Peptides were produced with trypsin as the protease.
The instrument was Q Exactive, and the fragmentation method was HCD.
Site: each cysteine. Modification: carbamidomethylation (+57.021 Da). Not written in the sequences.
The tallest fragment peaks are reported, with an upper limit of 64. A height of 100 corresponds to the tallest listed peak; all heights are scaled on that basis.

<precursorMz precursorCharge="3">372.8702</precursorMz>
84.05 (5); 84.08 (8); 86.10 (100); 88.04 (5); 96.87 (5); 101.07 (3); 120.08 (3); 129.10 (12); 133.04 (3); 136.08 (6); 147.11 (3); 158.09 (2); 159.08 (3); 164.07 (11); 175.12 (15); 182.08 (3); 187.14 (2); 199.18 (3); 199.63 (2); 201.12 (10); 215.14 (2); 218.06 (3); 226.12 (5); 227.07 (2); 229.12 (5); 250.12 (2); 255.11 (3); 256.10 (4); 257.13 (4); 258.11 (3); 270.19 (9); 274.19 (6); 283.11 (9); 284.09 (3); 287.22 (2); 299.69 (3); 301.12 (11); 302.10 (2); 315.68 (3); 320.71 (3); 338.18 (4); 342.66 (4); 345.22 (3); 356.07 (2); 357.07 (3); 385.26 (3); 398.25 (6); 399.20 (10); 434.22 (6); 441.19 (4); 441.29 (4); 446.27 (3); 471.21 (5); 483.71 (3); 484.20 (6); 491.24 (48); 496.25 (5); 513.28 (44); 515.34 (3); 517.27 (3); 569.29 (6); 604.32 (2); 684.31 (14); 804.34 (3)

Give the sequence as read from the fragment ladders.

Converting the precursor at m/z 372.8702 (3+) to neutral mass gives 1115.589 Da.

Here is the y series, read from the C-terminus and starting from water plus a proton (19.018):
y1 175.12: +156.10 = R
y2 274.19: +99.07 = V
y3 434.22: +160.03 = C(+57.02)
y4 491.24: +57.02 = G
y5 604.32: +113.08 = L/I
Interval from the last y ion to the full peptide (MH+): 512.28 = residues left unassigned

The b ions, taken from the N-terminus, build up from a proton (1.007):
b2 270.19: +269.18 = a gap that could be L/I + R
b3 398.25: +128.06 = Q
b4 513.28: +115.03 = D

So far the sequence reads <gap 269.18>QDLGCVR, with masses in place of the unread parts. L stands for leucine or isoleucine, which have the same mass.

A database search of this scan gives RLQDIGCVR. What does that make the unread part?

The gap of 269.18 is RL, calculated 269.185.
Its calculated mass is 1115.587 Da, and the precursor gives 1115.589.

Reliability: firm
Identified fragments:
mz,ion
84.05,Imm-Q-NH3
86.10,Imm-L/I
88.04,Imm-D
101.07,Imm-Q
133.04,Imm-C(cam)
158.09,y1-NH3
175.12,y1
199.63,b3 2+
201.12,int. DI-CO
218.06,int. GC
229.12,int. DI
270.19,b2
274.19,y2
398.25,b3
434.22,y3
491.24,y4
496.25,b4-NH3
513.28,b4
604.32,y5